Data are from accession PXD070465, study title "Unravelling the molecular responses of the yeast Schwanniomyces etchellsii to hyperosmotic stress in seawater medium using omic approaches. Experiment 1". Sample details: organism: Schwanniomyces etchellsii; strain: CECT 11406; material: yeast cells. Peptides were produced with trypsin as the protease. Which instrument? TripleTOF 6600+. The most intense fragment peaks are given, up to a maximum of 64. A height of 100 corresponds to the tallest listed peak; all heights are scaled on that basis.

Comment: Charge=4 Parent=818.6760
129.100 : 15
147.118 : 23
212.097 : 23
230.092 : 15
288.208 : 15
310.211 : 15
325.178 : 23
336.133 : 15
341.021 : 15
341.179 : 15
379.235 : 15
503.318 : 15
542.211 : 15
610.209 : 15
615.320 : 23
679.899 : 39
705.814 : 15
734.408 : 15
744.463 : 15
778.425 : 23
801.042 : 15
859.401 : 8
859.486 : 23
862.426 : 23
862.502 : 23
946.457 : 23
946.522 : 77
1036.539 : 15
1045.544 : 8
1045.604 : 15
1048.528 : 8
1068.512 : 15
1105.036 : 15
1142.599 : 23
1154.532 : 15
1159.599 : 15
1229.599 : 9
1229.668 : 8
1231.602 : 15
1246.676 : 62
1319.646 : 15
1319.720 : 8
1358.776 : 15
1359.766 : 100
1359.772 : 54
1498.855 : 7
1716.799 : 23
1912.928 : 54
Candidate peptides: {"GSTSFLNHTKENLGETPVISNVSDLQDLKK": "90%"}
Mods: none | Theoretical neutral mass: 3270.6732 Da | Error: +0.5 ppm | Explained intensity: 46% | Cleavages seen: 8 of 29 | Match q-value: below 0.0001 | Observed mass: 3270.675 Da | Order not fixed by the main ion series: G1-T16, P17-V18, S20-N21, L25-Q26, D27-K30
Assigned peaks:
310.211 → PVI internal
503.318 → y4
615.320 → y11-NH3^2
744.463 → y6
778.425 → y14^2
859.486 → y7
946.522 → y8
1045.604 → y9
1048.528 → b20-NH3^2
1105.036 → b21-H2O^2
1142.599 → y10-NH3
1246.676 → y11
1359.766 → y12
1716.799 → b16
1912.928 → b18